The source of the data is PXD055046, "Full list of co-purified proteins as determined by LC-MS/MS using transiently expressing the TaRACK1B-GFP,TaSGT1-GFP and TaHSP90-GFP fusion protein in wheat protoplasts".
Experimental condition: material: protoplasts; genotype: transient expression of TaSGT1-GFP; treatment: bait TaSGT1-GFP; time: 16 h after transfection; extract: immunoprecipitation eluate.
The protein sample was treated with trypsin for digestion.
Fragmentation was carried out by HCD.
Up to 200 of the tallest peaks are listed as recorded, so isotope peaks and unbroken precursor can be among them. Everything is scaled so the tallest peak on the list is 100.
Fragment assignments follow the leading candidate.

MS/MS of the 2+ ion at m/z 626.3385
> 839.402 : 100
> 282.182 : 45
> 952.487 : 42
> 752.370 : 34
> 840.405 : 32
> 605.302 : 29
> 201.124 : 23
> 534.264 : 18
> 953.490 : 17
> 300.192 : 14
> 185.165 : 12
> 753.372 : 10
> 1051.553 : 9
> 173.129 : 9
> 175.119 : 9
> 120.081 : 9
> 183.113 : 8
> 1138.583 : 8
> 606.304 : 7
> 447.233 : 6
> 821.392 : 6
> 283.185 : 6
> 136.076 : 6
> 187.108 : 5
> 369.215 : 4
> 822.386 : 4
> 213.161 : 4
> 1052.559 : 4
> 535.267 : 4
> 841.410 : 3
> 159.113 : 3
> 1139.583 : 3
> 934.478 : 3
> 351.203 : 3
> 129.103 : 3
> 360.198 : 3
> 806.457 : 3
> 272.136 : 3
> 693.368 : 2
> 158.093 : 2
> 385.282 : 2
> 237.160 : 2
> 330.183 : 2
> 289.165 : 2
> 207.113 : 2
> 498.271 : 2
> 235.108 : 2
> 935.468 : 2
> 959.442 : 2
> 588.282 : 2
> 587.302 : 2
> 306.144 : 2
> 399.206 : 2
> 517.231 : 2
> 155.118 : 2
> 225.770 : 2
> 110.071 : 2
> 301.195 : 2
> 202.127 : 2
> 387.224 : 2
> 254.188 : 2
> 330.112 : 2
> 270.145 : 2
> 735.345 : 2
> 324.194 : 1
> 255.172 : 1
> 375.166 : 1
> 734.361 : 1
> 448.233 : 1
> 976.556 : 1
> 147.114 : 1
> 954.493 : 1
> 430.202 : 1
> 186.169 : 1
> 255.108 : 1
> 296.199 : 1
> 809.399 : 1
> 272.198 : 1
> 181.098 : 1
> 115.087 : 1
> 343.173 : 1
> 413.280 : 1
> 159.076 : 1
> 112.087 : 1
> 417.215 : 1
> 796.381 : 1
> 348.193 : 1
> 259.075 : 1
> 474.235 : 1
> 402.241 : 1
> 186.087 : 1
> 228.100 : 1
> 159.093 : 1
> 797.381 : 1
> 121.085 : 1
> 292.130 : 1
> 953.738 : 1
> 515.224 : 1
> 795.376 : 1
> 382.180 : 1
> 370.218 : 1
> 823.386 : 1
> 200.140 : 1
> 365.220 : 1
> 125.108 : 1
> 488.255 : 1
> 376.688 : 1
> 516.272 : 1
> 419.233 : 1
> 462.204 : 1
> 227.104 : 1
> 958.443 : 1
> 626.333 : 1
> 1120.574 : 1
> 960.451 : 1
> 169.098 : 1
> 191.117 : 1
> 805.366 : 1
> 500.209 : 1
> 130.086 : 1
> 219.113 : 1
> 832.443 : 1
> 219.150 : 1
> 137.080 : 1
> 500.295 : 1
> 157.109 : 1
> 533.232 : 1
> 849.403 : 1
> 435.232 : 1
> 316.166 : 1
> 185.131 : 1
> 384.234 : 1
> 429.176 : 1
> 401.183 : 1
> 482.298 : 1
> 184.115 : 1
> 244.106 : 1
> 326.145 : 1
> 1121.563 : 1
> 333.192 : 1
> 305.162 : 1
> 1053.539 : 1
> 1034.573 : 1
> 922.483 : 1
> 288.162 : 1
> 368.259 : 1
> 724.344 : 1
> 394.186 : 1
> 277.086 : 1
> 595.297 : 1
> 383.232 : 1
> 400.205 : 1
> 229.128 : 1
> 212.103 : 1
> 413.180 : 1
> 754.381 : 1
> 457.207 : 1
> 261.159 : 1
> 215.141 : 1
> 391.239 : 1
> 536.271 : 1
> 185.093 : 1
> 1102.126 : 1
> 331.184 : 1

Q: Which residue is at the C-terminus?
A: Arginine, written R.

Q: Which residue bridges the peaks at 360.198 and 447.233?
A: The gap amounts to 87.035; the matching residue is serine (S) at residue mass 87.032.

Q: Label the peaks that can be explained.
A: y8 (839.402), b3-H2O (282.182), y9 (952.487), y7 (752.370), y8 M+1 (840.405), y6 (605.302), b2 (201.124), y5 (534.264), y9 M+1 (953.490), b3 (300.192), internal-VI-CO (185.165), y7 M+1 (753.372), y10 (1051.553), a2 (173.129), y1 (175.119), F immonium (120.081), b2-H2O (183.113), y11 (1138.583), y6 M+1 (606.304), y4 (447.233), y8-H2O (821.392), b3-H2O M+1 (283.185), internal-SV (187.108), internal-VI (213.161), y10 M+1 (1052.559), y5 M+1 (535.267), y8 M+2 (841.410), internal-SV-CO (159.113), y11 M+1 (1139.583), y9-H2O (934.478), y3 (360.198), y2-NH3 (272.136), y1-NH3 (158.093), a4 (385.282), internal-ISF-H2O (330.183), y2 (289.165), internal-SF-CO (207.113), internal-SF (235.108), y9-NH3 (935.468), internal-SFA (306.144), b3 M+1 (301.195), b2 M+1 (202.127), internal-SVIS (387.224), y7-NH3 (735.345), y7-H2O (734.361), y4 M+1 (448.233), y9 M+2 (954.493), y4-NH3 (430.202), internal-VI-CO M+1 (186.169), a3 (272.198), y3-NH3 (343.173), b4 (413.280), internal-AS (159.076), R-NH3 immonium (112.087), internal-ISF (348.193), internal-AN (186.087), F immonium M+1 (121.085), y7++ (376.688), internal-ISFA (419.233), y11-H2O (1120.574), internal-SV-H2O (169.098), internal-FA-CO (191.117), internal-FA (219.113), y1-H2O (157.109), b5-H2O (482.298), b2-H2O M+1 (184.115), y11-NH3 (1121.563), y7 M+2 (754.381), y5 M+2 (536.271), internal-ISF-H2O M+1 (331.184)

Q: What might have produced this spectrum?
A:
#1 LSVISFASSANR (secure, 99%)